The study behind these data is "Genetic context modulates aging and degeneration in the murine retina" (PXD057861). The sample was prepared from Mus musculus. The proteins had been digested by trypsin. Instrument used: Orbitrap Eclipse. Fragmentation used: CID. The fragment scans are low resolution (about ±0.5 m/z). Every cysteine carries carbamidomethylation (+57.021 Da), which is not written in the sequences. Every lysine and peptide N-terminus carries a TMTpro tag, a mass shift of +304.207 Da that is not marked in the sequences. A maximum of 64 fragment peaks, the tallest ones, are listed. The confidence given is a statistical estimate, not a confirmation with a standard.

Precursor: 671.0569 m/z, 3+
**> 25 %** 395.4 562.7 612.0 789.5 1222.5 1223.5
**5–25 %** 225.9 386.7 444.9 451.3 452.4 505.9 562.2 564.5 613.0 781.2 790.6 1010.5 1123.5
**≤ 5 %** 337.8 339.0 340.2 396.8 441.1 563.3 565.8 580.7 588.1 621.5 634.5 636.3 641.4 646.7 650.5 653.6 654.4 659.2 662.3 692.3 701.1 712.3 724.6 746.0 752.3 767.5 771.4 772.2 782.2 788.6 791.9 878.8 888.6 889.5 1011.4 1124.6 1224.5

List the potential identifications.
#1 FWNEEIVPQIK	confident

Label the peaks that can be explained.
395.4 = y4²⁺, 444.9 = y5²⁺, 451.3 = y1, 505.9 = b5²⁺, 562.7 = b6²⁺, 564.5 = y2, 565.8 = y7²⁺, 612.0 = b7²⁺, 692.3 = y3, 781.2 = b10²⁺, 789.5 = y4, 790.6 = y4+i, 888.6 = y5, 889.5 = y5+i, 1010.5 = b5, 1011.4 = b5+i, 1123.5 = b6, 1124.6 = b6+i, 1222.5 = b7, 1223.5 = b7+i

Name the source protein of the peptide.
Phosphoglycerate mutase 1 (Pgam1, Q9DBJ1), residues 166 to 176.

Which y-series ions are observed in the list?
y1, y2, y3, y4, y5 and y7.

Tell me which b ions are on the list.
b5, b6, b7 and b10.